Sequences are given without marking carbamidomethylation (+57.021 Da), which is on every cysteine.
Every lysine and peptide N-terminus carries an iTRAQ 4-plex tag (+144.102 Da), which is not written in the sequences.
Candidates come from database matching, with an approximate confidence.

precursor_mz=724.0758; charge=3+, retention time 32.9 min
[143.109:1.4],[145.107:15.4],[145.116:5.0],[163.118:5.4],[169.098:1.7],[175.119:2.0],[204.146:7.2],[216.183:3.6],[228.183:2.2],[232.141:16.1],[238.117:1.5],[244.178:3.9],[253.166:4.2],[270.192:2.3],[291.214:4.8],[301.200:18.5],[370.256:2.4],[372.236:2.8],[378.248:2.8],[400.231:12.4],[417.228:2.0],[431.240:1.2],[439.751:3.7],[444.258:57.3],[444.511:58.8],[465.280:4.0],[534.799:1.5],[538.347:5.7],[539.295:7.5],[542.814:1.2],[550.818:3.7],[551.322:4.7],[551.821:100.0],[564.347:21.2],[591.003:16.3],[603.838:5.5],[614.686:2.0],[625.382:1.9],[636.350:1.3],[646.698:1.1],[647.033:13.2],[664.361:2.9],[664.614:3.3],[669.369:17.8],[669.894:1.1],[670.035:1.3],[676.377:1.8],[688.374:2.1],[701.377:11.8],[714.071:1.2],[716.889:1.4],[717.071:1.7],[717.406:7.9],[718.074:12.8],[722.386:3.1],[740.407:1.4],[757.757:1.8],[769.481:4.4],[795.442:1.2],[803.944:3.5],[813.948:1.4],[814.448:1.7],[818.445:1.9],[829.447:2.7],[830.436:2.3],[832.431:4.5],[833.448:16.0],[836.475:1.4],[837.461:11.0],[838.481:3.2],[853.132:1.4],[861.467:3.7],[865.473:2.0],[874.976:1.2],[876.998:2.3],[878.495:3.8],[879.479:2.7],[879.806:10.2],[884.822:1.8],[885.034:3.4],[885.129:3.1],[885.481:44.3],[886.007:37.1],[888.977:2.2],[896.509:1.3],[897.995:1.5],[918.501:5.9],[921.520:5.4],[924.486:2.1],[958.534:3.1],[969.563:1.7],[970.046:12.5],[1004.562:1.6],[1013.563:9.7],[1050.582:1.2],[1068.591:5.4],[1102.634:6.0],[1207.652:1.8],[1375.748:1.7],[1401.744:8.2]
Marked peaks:
| m/z | ion |
|---|---|
| 291.214 | y1 +K |
| 378.248 | y2 +S |
| 465.280 | y3 +S |
| 564.347 | y4 +V |
| 833.448 | y7 +PGD |
| 417.228 | y7^2+ |
| 1102.634 | y9 +LR |
| 551.821 | y9^2+ |
| 1401.744 | y12 +PSD |
| 701.377 | y12^2+ |
| 886.007 | y14^2+ +PK |
| 591.003 | y14^3+ |
| 921.520 | y15^2+ +A |
| 614.686 | y15^3+ |
| 970.046 | y16^2+ +P |
| 647.033 | y16^3+ |
| 232.141 | b1 +S |
| 400.231 | b3 +PA |
| 769.481 | b5 +PK |
| 1068.591 | b8 +PSD |
| 534.799 | b8^2+ |
| 803.944 | b13^2+ |
| 542.814 | y9-H2O^2+ |
| 876.998 | y14-H2O^2+ |
| 1050.582 | b8-H2O |
| 204.146 | a1 |
| 301.200 | a2 |
| 372.236 | a3 |
| 718.074 | prec-H2O^3+ |
| 169.098 | internal-PA |
| 270.192 | internal-LR |
| 370.256 | internal-PK |
| 538.347 | internal-PAPK |
| 669.369 | internal-PKPSD |
| 145.107 | whole tag |
Peptide: SPAPKPSDLRPGDVSSK [99%]
PTMs: only the fixed ones; Monoisotopic mass: 2169.2119 Da; Explained intensity: 53%; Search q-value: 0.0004; Neutral mass: 2169.206 Da; Stretches of unproven order: P4-K5, P6-D8, L9-R10, P11-D13

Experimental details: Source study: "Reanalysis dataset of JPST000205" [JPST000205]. Biological source: Homo sapiens. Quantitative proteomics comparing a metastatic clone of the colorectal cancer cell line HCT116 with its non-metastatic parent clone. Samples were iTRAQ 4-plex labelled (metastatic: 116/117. Recorded for this sample: strain: HCT116; material: cells; health: colorectal cancer; itraq mix: metastatic clone (116, 117) vs non-metastatic parent clone (114, 115). Digestion protease: trypsin. Mass spectrometer: LTQ Orbitrap Velos.